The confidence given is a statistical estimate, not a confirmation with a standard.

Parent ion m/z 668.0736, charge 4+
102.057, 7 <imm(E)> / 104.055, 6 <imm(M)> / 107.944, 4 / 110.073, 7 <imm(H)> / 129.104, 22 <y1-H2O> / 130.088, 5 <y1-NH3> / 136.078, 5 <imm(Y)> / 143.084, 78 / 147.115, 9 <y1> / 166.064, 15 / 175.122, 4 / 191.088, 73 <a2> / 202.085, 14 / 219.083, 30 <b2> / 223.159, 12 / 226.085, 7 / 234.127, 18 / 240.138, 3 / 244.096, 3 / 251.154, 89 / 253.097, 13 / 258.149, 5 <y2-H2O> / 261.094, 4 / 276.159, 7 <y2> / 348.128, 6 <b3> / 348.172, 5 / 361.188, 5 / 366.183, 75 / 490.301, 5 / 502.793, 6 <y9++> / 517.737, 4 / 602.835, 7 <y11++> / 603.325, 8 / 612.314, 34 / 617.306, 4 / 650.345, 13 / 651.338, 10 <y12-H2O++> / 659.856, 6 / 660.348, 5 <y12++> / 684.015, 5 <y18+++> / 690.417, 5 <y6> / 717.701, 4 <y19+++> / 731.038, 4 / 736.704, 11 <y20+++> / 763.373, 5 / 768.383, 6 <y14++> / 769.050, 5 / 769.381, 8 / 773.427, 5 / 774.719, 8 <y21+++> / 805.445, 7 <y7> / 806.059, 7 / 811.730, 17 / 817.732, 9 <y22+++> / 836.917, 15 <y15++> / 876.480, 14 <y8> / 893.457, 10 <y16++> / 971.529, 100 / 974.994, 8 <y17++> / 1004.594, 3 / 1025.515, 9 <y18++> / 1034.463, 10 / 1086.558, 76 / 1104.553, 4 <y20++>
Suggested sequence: SMENGTTYLHTDDAEKADTVTLEK (99%)
Theoretical neutral mass: 2668.2174 Da; Precursor mass error: +17.9 ppm; Matched intensity: 33%; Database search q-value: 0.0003; Neutral mass: 2668.265 Da
Probable co-eluting peptide: LHDPTGIIEGER/2 at m/z 668.86, with y1 175.122, b2 251.154, y3 361.188, b3 366.183, y7 773.427, y9 971.529, y10 1086.558

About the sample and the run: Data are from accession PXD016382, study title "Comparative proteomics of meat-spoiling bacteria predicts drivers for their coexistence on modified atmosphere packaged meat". Conditions of this sample: material: bacterial cells; medium: meat simulation medium; time: exponential growth phase. Peptides were generated by digestion with trypsin. Mass spectrometer Q Exactive HF-X, fragmentation HCD.